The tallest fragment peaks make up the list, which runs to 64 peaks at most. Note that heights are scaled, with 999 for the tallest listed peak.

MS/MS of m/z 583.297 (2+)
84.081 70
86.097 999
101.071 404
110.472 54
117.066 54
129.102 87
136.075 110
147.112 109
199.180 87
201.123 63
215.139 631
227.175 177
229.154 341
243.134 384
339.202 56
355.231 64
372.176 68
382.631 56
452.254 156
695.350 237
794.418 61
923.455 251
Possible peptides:
#1 LEEVGWAAYK, probability 99%
Formula: C55H80N12O16
Organism: Chlamydomonas reinhardtii
Neutral mass: 1164.579 Da
Ions assigned: 86.10: imm. L/I; 215.14: a2; 243.13: b2; 923.46: y8; 695.35: y6; 452.25: y4; 136.08: imm. Y; 147.11: y1; 129.10: y1-H2O; 84.08: imm. K-NH3; 372.18: b3; 794.42: y7

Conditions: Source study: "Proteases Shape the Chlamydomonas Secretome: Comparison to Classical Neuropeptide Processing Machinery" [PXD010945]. The sample material stems from Chlamydomonas reinhardtii. Experimental condition: material: soluble secretome of mating gametes; extract: SDS-PAGE gel slice, tryptic digest. For digestion, trypsin was used. The instrument was Orbitrap Fusion.